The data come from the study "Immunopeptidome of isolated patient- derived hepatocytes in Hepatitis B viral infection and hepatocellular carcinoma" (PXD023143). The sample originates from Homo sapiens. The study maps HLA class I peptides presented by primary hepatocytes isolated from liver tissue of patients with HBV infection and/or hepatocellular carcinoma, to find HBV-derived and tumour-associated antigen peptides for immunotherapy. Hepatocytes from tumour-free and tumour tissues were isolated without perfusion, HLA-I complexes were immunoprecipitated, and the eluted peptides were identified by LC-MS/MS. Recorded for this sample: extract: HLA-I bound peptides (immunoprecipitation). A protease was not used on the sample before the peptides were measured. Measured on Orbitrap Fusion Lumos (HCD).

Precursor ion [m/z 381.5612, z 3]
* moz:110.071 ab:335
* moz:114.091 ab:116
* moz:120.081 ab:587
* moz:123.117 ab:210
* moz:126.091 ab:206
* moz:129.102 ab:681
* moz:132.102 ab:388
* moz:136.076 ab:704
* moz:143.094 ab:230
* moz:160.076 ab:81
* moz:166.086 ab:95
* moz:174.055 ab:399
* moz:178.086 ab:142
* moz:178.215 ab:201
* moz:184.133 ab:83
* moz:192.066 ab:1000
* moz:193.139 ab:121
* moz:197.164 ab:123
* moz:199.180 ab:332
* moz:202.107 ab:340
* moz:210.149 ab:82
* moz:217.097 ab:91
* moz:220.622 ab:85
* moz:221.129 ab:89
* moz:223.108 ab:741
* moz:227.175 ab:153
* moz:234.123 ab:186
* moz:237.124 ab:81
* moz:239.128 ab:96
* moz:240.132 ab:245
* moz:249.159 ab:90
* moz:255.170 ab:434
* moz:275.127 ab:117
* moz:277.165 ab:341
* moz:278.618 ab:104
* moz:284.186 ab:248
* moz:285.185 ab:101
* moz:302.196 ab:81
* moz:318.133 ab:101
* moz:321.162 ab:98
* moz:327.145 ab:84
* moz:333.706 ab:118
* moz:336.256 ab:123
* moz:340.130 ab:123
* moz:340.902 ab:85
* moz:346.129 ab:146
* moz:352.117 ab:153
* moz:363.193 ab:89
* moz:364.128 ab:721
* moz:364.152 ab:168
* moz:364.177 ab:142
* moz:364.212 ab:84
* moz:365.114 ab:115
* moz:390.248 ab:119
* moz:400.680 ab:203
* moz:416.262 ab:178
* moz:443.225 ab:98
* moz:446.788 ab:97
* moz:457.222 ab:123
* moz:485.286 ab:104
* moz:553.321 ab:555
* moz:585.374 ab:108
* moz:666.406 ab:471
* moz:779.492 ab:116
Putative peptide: SYLIIHQRI
Conf.: toss-up, 50%
Not ruled out: SYLLIHQRI - toss-up, 50%
Peak assignments (first sequence):
imm. H: 110.071
y1-H2O+: 114.091
y1+: 132.102
imm. Y: 136.076
a2+: 223.108
y4++: 277.165
y5++: 333.706
b6++: 364.212
y6++: 390.248
y3+: 416.262
y7++: 446.788
y4+: 553.321
y5+: 666.406
y6+: 779.492